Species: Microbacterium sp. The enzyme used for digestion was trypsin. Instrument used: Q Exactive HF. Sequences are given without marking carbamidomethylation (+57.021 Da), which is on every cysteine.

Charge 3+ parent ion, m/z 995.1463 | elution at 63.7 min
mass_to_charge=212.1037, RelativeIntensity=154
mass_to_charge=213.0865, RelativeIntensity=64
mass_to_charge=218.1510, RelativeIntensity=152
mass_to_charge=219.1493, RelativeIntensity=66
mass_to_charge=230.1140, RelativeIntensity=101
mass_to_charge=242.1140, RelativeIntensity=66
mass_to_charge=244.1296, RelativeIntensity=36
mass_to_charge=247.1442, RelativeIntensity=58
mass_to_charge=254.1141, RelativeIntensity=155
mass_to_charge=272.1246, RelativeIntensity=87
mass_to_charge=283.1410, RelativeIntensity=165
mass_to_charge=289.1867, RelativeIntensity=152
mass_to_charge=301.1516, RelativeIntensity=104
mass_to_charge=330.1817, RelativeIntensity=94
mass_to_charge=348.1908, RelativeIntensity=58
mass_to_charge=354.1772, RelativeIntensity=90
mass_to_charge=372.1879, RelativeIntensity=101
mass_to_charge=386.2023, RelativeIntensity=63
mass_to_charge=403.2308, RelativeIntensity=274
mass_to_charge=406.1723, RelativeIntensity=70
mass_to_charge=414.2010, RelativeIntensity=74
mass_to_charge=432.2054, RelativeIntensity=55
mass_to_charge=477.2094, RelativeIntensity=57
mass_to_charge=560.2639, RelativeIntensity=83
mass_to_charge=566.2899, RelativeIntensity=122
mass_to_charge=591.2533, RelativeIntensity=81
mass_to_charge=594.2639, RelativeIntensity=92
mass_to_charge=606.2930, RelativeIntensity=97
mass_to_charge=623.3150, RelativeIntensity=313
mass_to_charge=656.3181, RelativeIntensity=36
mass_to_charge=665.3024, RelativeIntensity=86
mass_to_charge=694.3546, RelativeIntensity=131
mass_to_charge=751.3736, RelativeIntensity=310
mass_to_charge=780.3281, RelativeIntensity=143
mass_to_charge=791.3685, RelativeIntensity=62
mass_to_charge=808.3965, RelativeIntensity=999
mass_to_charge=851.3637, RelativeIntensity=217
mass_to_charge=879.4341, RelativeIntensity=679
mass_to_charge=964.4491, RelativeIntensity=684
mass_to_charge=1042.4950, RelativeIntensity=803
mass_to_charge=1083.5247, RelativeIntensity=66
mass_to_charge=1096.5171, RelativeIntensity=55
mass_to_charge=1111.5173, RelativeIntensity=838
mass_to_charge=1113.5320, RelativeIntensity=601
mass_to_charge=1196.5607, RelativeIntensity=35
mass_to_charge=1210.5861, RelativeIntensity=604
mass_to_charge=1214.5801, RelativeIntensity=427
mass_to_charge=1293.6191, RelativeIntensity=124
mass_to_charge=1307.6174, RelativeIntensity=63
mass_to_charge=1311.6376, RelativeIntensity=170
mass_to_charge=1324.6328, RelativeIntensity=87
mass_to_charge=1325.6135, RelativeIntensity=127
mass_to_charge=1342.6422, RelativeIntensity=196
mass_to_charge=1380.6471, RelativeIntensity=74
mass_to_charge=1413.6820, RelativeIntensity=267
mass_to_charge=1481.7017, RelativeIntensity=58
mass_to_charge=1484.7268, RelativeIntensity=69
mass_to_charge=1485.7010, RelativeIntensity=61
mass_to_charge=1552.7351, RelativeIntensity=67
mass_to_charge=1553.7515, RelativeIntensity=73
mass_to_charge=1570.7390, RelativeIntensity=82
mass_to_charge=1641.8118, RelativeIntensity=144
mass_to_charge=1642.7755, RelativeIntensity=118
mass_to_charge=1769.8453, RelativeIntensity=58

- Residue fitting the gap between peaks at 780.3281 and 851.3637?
  The gap comes to 71.0356. The residue that fits is alanine (A), residue mass 71.0371.

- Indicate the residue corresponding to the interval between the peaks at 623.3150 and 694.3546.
  Here the gap is 71.0396, a match for alanine (A) with its residue mass of 71.0371.

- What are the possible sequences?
  AAAADGHADALFVTSTAAQTAYAGGAGYNAAK (confident)

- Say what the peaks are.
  {"internal QT-H2O": 212.1037, "y2": 218.1510, "internal FV-CO": 219.1493, "internal QT": 230.1140, "internal TAA": 244.1296, "internal FV": 247.1442, "internal AQT-H2O": 283.1410, "y3": 289.1867, "internal AQT": 301.1516, "internal FVT-H2O": 330.1817, "internal FVT": 348.1908, "internal TAAQ": 372.1879, "y4-NH3": 386.2023, "y4": 403.2308, "internal AGYN": 406.1723, "y5": 566.2899, "b7": 594.2639, "y6-NH3": 606.2930, "y6": 623.3150, "b14++": 656.3181, "b8": 665.3024, "y7": 694.3546, "y8": 751.3736, "b9": 780.3281, "y9-NH3": 791.3685, "y9": 808.3965, "b10": 851.3637, "y10": 879.4341, "b11": 964.4491, "y11": 1042.4950, "a12": 1083.5247, "y12-NH3": 1096.5171, "b12": 1111.5173, "y12": 1113.5320, "y13-H2O": 1196.5607, "b13": 1210.5861, "y13": 1214.5801, "b14-H2O": 1293.6191, "b14": 1311.6376, "y14-H2O": 1324.6328, "y14-NH3": 1325.6135, "y14": 1342.6422, "b15-H2O": 1380.6471, "y15": 1413.6820, "b16-H2O": 1481.7017, "y16": 1484.7268, "b17-H2O": 1552.7351, "b17-H2O isotope": 1553.7515, "b17": 1570.7390, "b19": 1769.8453}